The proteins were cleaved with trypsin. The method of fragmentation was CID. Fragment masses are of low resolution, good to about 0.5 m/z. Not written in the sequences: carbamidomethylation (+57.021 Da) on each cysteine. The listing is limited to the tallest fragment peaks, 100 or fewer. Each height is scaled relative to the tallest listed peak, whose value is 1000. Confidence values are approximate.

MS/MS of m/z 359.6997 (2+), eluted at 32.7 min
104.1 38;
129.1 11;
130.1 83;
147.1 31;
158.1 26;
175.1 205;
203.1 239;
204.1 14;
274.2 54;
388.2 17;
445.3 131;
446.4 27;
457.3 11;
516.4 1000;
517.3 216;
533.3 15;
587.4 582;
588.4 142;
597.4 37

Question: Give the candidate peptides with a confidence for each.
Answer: MAAGAGIK [0.99]

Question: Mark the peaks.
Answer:
129.1 y1-H2O
130.1 y1-NH3
147.1 y1
175.1 a2
203.1 b2
274.2 b3
445.3 y5
446.4 y5 M+1
516.4 y6
517.3 y6 M+1
587.4 y7
588.4 y7 M+1

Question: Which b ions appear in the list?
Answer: b2 and b3.

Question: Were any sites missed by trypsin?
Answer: Count: 0.